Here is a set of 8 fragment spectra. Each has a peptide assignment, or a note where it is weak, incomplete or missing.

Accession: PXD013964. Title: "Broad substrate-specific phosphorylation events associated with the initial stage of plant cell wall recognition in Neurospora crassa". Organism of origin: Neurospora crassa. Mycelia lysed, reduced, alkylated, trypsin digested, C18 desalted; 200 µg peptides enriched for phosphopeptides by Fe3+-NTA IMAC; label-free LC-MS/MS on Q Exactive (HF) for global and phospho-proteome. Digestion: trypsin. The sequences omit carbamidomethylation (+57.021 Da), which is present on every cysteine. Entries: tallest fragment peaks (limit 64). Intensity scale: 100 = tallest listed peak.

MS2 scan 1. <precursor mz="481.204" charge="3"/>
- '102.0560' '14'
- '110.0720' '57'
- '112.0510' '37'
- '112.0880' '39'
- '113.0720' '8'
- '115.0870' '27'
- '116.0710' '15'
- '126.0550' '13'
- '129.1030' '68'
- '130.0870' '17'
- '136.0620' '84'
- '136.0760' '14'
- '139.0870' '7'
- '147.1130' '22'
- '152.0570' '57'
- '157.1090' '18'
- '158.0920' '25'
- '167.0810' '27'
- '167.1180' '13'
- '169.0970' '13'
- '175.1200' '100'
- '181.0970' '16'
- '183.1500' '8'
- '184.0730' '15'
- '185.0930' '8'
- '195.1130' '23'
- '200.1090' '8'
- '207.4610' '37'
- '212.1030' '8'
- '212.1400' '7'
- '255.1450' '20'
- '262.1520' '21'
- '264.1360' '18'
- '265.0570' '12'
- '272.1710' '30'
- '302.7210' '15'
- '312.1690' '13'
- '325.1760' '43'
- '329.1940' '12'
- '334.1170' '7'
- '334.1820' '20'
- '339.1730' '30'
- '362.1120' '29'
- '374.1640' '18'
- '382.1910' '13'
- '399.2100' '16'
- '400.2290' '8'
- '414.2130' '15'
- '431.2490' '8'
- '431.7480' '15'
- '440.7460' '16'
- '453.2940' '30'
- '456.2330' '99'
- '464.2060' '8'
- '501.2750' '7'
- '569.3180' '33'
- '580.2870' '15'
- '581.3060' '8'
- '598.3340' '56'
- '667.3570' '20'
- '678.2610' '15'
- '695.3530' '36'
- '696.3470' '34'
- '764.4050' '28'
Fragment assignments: 110.0720 immonium H; 112.0880 immonium R-NH3; 157.1090 y1-H2O; 158.0920 y1-NH3; 175.1200 y1; 200.1090 y3 2+; 262.1520 y2; 325.1760 y6-NH3 2+; 362.1120 internal PS[Phospho]P; 399.2100 y3; 414.2130 b4-H3PO4; 456.2330 y4; 569.3180 y5; 678.2610 b6-H3PO4
Peptide: TSRS[Phospho]PS[Phospho]PLGHSR
Est. probability: 0.80
Other contenders: TS[Phospho]RSPS[Phospho]PLGHSR - 0.15
Positional isomers that this scan does not fully resolve.
Protein's organism: Neurospora crassa

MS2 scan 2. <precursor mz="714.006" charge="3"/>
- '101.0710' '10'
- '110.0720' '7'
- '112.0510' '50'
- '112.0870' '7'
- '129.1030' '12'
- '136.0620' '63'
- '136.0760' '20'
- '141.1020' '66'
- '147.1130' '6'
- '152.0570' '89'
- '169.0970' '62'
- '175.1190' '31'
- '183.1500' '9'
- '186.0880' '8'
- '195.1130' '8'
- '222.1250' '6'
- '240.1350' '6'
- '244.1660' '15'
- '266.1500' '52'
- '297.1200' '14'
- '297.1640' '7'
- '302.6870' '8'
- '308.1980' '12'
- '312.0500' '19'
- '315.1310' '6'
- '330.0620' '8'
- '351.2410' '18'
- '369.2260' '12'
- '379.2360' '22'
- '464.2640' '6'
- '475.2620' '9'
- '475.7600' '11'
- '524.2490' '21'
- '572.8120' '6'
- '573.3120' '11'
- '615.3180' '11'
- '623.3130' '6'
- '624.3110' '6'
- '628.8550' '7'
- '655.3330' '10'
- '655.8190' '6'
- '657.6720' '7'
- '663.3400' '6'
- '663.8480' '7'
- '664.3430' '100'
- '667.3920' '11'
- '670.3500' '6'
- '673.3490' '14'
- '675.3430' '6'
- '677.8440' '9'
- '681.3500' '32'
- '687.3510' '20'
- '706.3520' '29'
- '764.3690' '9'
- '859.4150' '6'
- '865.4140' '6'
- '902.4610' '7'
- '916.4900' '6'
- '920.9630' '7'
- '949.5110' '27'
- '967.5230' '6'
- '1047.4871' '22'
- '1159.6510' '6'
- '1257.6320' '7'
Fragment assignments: 101.0710 immonium Q; 112.0870 immonium R-NH3; 141.1020 a2; 169.0970 b2; 175.1190 y1; 222.1250 b3-H2O; 240.1350 b3; 464.2640 y4; 681.3500 precursor-H3PO4 3+; 764.3690 y7; 865.4140 y8
Peptide: APAQGSGRRS[Phospho]NLTGNEAAFR
Est. probability: 0.45
Other contenders: APAQGS[Phospho]GRRSNLTGNEAAFR - 0.40; another sequence or form - 0.15
Positional isomers that this scan does not fully resolve.
Protein's organism: Neurospora crassa

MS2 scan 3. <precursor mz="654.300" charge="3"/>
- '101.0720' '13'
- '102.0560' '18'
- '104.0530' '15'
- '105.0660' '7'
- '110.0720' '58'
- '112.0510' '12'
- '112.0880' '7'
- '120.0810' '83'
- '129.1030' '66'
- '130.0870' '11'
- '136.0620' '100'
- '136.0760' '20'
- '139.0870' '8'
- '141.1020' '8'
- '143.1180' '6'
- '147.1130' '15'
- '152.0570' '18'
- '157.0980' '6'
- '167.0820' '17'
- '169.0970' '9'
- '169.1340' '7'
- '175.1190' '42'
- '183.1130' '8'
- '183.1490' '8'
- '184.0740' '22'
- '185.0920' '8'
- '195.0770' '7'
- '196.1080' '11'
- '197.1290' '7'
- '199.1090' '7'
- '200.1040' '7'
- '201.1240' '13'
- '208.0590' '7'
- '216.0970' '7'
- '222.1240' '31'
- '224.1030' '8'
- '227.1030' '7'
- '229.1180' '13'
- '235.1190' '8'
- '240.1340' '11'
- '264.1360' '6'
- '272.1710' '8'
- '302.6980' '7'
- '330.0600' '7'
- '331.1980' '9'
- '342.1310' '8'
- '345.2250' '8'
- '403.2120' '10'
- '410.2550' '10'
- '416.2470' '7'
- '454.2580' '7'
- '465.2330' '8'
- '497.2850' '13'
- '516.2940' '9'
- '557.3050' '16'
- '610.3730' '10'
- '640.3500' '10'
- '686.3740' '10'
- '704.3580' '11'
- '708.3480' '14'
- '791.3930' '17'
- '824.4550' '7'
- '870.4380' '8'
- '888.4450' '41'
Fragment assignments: 104.0530 immonium M; 112.0880 immonium R-NH3; 175.1190 y1; 403.2120 y3; 497.2850 b5-H3PO4; 516.2940 y4; 610.3730 b6-H3PO4; 704.3580 y6; 708.3480 b6; 791.3930 y7; 870.4380 y8-H2O; 888.4450 y8
Peptide: GTRS[Phospho]LLTS[Phospho]PPSGMLPMR
Est. probability: 0.65
Other contenders: GT[Phospho]RSLLTS[Phospho]PPSGMLPMR - 0.25; GTRS[Phospho]LLT[Phospho]SPPSGMLPMR - 0.05
Positional isomers that this scan does not fully resolve.
Protein's organism: Neurospora crassa

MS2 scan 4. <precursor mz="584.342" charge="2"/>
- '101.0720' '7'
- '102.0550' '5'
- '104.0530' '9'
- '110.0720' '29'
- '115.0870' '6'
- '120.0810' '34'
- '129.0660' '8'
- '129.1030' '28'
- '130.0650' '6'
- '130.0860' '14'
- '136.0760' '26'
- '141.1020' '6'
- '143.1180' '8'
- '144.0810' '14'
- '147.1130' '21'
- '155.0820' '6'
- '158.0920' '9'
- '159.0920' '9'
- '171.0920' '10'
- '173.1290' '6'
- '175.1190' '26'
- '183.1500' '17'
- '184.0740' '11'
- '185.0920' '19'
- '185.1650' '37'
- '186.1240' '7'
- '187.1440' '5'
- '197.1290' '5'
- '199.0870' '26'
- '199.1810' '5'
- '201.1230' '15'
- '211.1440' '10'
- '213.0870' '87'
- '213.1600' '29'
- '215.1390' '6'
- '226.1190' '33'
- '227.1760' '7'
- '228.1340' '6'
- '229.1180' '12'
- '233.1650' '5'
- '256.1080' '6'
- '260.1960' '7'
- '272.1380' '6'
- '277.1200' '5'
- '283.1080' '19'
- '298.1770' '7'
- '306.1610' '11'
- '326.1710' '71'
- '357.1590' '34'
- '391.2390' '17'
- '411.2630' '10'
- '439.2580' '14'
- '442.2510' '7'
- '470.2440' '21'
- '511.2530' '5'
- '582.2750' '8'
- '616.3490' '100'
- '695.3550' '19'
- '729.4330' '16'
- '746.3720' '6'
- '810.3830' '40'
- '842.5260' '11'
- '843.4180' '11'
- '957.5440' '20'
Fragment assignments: 101.0720 immonium Q; 104.0530 immonium M; 129.1030 y1-H2O; 130.0860 y1-NH3; 147.1130 y1; 183.1500 a2; 211.1440 b2; 260.1960 y2; 298.1770 a3; 326.1710 b3; 357.1590 internal PQM; 391.2390 y3; 411.2630 a4; 439.2580 b4; 470.2440 internal IPQM; 616.3490 y5; 729.4330 y6; 957.5440 y8
Peptide: IPDIIPQMLK
Est. probability: 0.99
PTMs: none | Cleavages seen: 7 of 9 | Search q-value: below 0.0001 | Protein's organism: Neurospora crassa

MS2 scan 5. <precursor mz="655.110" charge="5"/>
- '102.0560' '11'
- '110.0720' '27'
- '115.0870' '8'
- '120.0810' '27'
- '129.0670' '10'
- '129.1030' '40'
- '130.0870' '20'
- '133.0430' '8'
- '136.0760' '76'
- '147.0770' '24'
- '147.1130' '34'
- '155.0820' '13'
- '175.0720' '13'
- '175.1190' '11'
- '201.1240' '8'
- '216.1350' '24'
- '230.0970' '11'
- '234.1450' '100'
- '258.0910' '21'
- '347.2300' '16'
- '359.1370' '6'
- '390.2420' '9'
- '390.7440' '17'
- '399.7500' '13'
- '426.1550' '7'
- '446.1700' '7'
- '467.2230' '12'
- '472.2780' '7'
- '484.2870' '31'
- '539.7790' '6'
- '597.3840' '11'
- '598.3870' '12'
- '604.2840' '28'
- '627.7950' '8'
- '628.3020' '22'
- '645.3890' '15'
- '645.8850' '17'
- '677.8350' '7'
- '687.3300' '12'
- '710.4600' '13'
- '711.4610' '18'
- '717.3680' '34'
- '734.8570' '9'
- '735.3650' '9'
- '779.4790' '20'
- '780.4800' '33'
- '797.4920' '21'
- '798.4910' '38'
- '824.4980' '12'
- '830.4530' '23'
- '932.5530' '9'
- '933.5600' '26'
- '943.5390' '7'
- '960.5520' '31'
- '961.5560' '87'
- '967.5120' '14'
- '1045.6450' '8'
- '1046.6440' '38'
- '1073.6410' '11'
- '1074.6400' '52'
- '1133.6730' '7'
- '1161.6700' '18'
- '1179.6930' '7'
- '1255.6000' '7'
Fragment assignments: 102.0560 immonium E; 110.0720 immonium H; 120.0810 immonium F; 133.0430 immonium C(cam); 136.0760 immonium Y; 147.0770 a2; 175.0720 b2; 175.1190 y1; 359.1370 internal PCT; 426.1550 internal CQH; 446.1700 internal SPCT; 467.2230 y3; 539.7790 y8-NH3 2+; 604.2840 y4; 628.3020 y9 2+; 677.8350 y10 2+; 717.3680 y5; 734.8570 y11 2+; 735.3650 y11 2+ isotope; 830.4530 y6; 967.5120 y7; 1255.6000 y9
Peptide: SSPCTSIIVSHDSGFLDNVCQHIIHYER
Est. probability: 0.90
PTMs: only the fixed ones | Cleavages seen: 10 of 27 | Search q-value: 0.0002 | Protein's organism: Neurospora crassa

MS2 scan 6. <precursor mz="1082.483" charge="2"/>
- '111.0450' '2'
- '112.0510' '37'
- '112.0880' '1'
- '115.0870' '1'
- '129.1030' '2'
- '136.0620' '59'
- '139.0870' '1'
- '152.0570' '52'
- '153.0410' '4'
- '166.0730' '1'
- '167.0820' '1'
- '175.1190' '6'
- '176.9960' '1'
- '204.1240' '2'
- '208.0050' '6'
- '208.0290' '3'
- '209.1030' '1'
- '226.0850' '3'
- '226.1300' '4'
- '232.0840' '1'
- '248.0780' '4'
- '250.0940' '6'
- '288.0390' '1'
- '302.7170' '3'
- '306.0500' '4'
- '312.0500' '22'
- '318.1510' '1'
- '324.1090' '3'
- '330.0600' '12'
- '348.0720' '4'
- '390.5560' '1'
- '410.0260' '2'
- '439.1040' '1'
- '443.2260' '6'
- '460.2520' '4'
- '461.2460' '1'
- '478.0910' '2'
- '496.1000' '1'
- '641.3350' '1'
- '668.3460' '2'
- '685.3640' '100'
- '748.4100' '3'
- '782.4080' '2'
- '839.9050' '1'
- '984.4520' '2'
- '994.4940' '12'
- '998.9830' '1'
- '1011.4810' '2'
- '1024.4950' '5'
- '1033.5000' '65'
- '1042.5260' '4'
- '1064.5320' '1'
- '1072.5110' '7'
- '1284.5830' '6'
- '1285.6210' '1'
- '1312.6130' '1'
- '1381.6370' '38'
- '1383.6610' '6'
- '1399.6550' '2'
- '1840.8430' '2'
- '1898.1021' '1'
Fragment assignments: 112.0880 immonium R-NH3; 175.1190 y1; 226.1300 b2-H3PO4; 324.1090 b2; 443.2260 y4-NH3; 460.2520 y4; 668.3460 y6-NH3; 685.3640 y6; 782.4080 b8-H3PO4; 994.4940 b10-H3PO4; 998.9830 y19 2+; 1033.5000 precursor-H3PO4 2+; 1072.5110 y10; 1284.5830 y12; 1381.6370 b14-H3PO4; 1383.6610 y13; 1840.8430 y18
Peptide: S[Phospho]RPSTATVPDSNADPQPSTR
Est. probability: 0.90
PTMs: phosphorylation on S1 | Cleavages seen: 8 of 19 | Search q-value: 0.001 | Protein's organism: Neurospora crassa

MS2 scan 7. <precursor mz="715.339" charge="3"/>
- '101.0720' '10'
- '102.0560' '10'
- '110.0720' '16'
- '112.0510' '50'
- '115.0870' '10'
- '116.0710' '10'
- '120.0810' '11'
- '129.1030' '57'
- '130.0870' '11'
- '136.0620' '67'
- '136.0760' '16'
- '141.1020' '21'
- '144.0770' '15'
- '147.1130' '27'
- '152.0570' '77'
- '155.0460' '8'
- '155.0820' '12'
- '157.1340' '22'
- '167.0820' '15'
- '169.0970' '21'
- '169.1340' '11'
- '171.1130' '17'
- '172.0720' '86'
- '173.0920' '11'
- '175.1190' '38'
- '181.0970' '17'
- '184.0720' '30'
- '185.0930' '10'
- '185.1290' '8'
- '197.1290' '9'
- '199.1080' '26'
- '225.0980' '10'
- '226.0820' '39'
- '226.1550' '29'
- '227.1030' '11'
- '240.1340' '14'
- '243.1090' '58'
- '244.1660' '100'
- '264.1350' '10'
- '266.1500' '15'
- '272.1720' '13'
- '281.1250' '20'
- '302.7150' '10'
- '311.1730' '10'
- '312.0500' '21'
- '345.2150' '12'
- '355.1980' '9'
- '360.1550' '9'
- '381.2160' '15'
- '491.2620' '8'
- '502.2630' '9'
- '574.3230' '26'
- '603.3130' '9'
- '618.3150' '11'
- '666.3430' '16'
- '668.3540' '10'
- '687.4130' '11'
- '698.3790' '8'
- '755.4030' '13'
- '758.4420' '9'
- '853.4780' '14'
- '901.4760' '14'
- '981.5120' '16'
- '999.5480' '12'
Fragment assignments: 129.1030 y1-H2O; 130.0870 y1-NH3; 144.0770 a2; 147.1130 y1; 155.0460 b2-NH3; 172.0720 b2; 225.0980 b3-H2O; 226.0820 b3-NH3; 226.1550 y2-H2O; 243.1090 b3; 244.1660 y2; 345.2150 y3; 574.3230 y6; 758.4420 y8; 999.5480 y11-H3PO4
Peptide: NGAPTIS[Phospho]PTKSAT[Phospho]ALGATTPK
Est. probability: 0.30
Other contenders: NGAPTIS[Phospho]PTKS[Phospho]ATALGATTPK - 0.30; NGAPTISPT[Phospho]KSAT[Phospho]ALGATTPK - 0.05; another sequence or form - 0.35
Positional isomers that this scan does not fully resolve.

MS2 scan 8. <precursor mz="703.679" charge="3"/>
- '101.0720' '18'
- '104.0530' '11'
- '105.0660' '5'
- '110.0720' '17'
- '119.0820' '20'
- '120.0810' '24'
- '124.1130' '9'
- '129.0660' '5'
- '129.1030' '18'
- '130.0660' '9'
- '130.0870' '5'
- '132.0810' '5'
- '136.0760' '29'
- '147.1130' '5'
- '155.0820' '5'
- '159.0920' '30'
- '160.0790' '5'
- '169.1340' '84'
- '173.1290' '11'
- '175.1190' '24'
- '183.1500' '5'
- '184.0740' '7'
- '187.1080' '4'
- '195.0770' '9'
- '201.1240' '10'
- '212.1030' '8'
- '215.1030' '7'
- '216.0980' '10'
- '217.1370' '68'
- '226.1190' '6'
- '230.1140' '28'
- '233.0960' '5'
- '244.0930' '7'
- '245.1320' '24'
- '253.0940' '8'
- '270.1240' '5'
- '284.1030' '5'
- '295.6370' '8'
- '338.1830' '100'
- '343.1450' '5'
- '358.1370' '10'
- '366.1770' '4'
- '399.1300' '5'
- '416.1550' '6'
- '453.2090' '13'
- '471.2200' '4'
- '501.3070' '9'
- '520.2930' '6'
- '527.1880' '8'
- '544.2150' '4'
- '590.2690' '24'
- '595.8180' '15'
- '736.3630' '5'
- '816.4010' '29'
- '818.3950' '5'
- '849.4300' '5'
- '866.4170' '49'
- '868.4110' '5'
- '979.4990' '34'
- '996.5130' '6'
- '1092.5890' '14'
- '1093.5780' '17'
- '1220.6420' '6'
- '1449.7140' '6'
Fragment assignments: 101.0720 immonium Q; 104.0530 immonium M; 110.0720 immonium H; 136.0760 immonium Y; 159.0920 immonium W; 175.1190 y1; 212.1030 internal TQ-H2O; 216.0980 internal DQ-CO; 217.1370 a2; 230.1140 internal TQ; 233.0960 internal MT; 244.0930 internal DQ; 245.1320 b2; 253.0940 internal HD; 295.6370 y4 2+; 338.1830 y2; 358.1370 internal NDQ; 366.1770 internal LHD; 416.1550 internal WND; 453.2090 y3; 471.2200 internal NDQL; 544.2150 internal QWND; 590.2690 y4; 818.3950 y12 2+; 866.4170 y6; 979.4990 y7; 1092.5890 y8; 1220.6420 y9; 1449.7140 y11
Peptide: IMTQWNDQLLYLHDYR
Est. probability: 0.99
PTMs: none | Cleavages seen: 11 of 15 | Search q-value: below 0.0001 | Protein's organism: Neurospora crassa